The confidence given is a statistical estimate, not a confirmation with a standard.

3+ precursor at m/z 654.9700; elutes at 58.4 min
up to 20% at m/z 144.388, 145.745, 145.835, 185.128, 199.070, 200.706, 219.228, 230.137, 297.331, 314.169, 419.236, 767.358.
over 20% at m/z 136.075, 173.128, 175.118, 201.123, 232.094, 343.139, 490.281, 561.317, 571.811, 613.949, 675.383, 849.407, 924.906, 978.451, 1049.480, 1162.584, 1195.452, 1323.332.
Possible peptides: {"LSC(+57.02)TSNHLAEC(+57.02)QAAMLR isolated at M+1": 0.90}
Mods: carbamidomethylation on C3 and carbamidomethylation on C11 | Calculated mass: 1960.8917 Da | Species: Homo sapiens | Order not fixed by the main ion series: C3-H7, C11-Q12, M15-L16
Fragment assignments:
m/z 561.317: y5
m/z 175.118: y1
m/z 1049.480: y9
m/z 173.128: a2
m/z 1162.584: y10
m/z 849.407: y7
m/z 490.281: y4
m/z 924.906: y16++
m/z 201.123: b2
m/z 978.451: y8
m/z 343.139: b3-H2O
m/z 314.169: internal-LAE
m/z 419.236: y3
m/z 185.128: internal-LA

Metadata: organism=Homo sapiens. The sample: material: cultured cells; fraction: HILIC fraction 12. The peptides come from proteins digested with trypsin. Fragmentation mode: HCD.